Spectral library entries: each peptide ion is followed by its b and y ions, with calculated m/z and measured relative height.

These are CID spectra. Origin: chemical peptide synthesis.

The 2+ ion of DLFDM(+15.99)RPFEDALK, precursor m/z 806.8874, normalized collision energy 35
229.118 1 b2
260.197 4 y2
331.234 24 y3
376.187 2 b3
397.679 1 b6^2
410.216 1 y7^2
446.205 14 b7^2
446.261 14 y4
488.267 1 y8^2
491.214 5 b4
561.784 100 y9^2
575.304 4 y5
584.261 3 b9^2
619.298 6 y10^2
638.249 2 b5
641.774 6 b10^2
677.293 19 b11^2
692.832 15 y11^2
722.372 4 y6
733.835 6 b12^2
749.374 90 y12^2
794.350 15 b6
819.425 16 y7
975.526 3 y8
1038.471 3 b8
1122.561 8 y9
1167.514 18 b9
1237.588 3 y10
1282.541 29 b10
1353.578 17 b11
1384.657 1 y11
1466.662 24 b12

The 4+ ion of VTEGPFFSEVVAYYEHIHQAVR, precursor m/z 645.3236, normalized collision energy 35
201.123 4 b2
274.187 1 y2
305.675 1 y5^2
330.166 1 b3
330.514 1 y8^3
345.224 1 y3
362.217 1 y6^2
387.187 2 b4
430.746 2 y7^2
462.902 4 y11^3
473.283 1 y4
484.240 1 b5
495.925 10 y12^3
528.948 4 y13^3
571.962 1 y14^3
576.799 11 y9^2
600.972 8 y15^3
610.342 2 y5
631.309 2 b6
658.331 30 y10^2
693.849 47 y11^2
699.018 2 y17^3
702.670 1 b18^3
723.426 1 y6
743.383 38 y12^2
745.357 1 b19^3
750.376 54 y19^3
778.377 4 b7
793.390 100 y20^3
827.073 37 y21^3
860.485 1 y7
865.409 1 b8
900.955 27 y15^2
974.489 12 y16^2
989.528 1 y8
994.452 6 b9
1048.023 1 y17^2
1053.502 1 b18^2
1093.520 6 b10
1125.061 1 y19^2
1152.591 1 y9
1153.050 1 b20^2
1192.589 1 b11
1263.626 1 b12
1315.654 1 y10
1426.689 1 b13

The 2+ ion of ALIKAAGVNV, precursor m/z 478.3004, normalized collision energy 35
185.128 19 b2
232.129 35 y2
249.176 1 b5^2
298.213 9 b3
313.205 1 b7^2
331.198 3 y3
362.739 4 b8^2
386.240 10 y8^2
388.219 31 y4
419.761 100 b9^2
426.307 4 b4
442.782 4 y9^2
459.256 5 y5
497.345 4 b5
530.293 6 y6
568.382 45 b6
625.403 5 b7
658.388 19 y7
724.472 66 b8
771.472 36 y8
838.515 27 b9
884.556 1 y9

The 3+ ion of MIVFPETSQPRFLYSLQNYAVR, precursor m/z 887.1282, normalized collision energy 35
274.187 1 y2
311.669 1 y5^2
344.200 6 b3
345.224 2 y3
375.698 1 y6^2
432.240 1 y7^2
475.756 1 y8^2
491.269 5 b4
508.288 1 y4
557.288 1 y9^2
588.321 1 b5
622.331 1 y5
643.832 1 b11^2
687.364 1 y11^2
717.364 1 b6
717.366 1 b12^2
750.389 2 y6
765.415 1 y12^2
773.908 5 b13^2
813.941 7 y13^2
818.412 2 b7
863.473 3 y7
877.970 5 y14^2
905.444 1 b8
950.505 2 y8
955.498 1 b16^2
972.010 2 y16^2
1019.527 1 b17^2
1033.502 3 b9
1036.532 3 y17^2
1076.548 1 b18^2
1085.058 100 y18^2
1113.569 2 y9
1130.555 1 b10
1158.080 1 b19^2
1158.592 40 y19^2
1193.599 1 b20^2
1208.126 36 y20^2
1226.653 1 y10
1243.133 1 b21^2
1264.668 2 y21^2
1286.656 1 b11
1373.721 1 y11
1433.725 1 b12
1529.822 1 y12
1546.809 1 b13
1626.875 1 y13

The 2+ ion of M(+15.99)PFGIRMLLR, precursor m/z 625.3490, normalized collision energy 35
175.119 4 y1
245.095 15 b2
288.203 18 y2
359.689 4 b6^2
392.164 13 b3
401.260 42 y6^2
401.287 42 y3
425.209 9 b7^2
429.771 10 y7^2
449.185 2 b4
481.751 23 b8^2
503.305 72 y8^2
532.328 51 y4
538.293 33 b9^2
551.831 30 y9^2
562.269 22 b5
688.429 5 y5
718.370 18 b6
801.513 3 y6
849.411 25 b7
858.534 7 y7
962.495 16 b8
1005.603 19 y8
1075.579 100 b9
1102.655 8 y9

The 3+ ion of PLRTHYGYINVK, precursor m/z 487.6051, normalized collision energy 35
147.113 5 y1
184.126 1 b3^2
211.144 2 b2
234.650 1 b4^2
237.158 1 y4^2
246.181 5 y2
303.180 38 b5^2
318.689 2 y5^2
360.224 7 y3
367.245 6 b3
384.711 49 b6^2
413.222 35 b7^2
428.732 46 y7^2
468.293 3 b4
473.308 26 y4
494.754 12 b8^2
497.261 1 y8^2
551.296 14 b9^2
605.352 83 b5
608.317 85 b10^2
625.836 19 y10^2
636.372 29 y5
657.851 47 b11^2
682.378 33 y11^2
693.393 100 y6
768.415 3 b6
825.437 3 b7
856.456 27 y7
988.500 3 b8
1094.563 1 y9
1101.584 1 b9
1215.627 1 b10